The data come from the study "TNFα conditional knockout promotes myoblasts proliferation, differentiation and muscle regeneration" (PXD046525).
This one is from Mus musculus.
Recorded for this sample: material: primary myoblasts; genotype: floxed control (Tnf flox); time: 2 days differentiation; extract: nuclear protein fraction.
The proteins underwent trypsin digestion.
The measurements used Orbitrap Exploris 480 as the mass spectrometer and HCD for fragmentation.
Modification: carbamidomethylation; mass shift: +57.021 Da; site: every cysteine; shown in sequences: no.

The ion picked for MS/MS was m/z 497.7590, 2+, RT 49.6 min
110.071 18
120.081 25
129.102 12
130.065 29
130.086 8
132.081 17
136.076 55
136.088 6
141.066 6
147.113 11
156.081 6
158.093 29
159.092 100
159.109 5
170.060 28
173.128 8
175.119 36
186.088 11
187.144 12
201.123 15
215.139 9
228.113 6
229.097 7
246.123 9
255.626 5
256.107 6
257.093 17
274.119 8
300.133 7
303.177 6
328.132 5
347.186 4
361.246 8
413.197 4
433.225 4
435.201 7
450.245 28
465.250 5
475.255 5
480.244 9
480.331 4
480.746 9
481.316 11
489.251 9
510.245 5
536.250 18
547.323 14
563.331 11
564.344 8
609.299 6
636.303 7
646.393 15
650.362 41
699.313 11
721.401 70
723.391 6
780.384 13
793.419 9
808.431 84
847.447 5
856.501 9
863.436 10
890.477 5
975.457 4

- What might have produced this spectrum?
  WSASIFQR - almost certain

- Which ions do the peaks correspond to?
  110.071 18 ?
120.081 25 immonium F
129.102 12 ?
130.065 29 ?
130.086 8 ?
132.081 17 ?
136.076 55 ?
136.088 6 ?
141.066 6 ?
147.113 11 ?
156.081 6 ?
158.093 29 y1-NH3
159.092 100 immonium W
159.109 5 ?
170.060 28 ?
173.128 8 int. SI-CO
175.119 36 y1
186.088 11 ?
187.144 12 ?
201.123 15 int. SI
215.139 9 ?
228.113 6 ?
229.097 7 ?
246.123 9 a2
255.626 5 ?
256.107 6 b2-H2O
257.093 17 ?
274.119 8 b2
300.133 7 ?
303.177 6 y2
328.132 5 ?
347.186 4 ?
361.246 8 ?
413.197 4 ?
433.225 4 ?
435.201 7 ?
450.245 28 y3
465.250 5 ?
475.255 5 ?
480.244 9 ?
480.331 4 ?
480.746 9 ?
481.316 11 ?
489.251 9 ?
510.245 5 ?
536.250 18 ?
547.323 14 ?
563.331 11 y4
564.344 8 ?
609.299 6 ?
636.303 7 ?
646.393 15 ?
650.362 41 y5
699.313 11 ?
721.401 70 y6
723.391 6 ?
780.384 13 ?
793.419 9 ?
808.431 84 y7
847.447 5 ?
856.501 9 ?
863.436 10 ?
890.477 5 ?
975.457 4 ?
Probably co-isolated: DIVHSGLAYTMER/3 at m/z 497.91, with 435.201 [y3], 536.250 [y4], 609.299 [b6], 699.313 [y5], 793.419 [b8]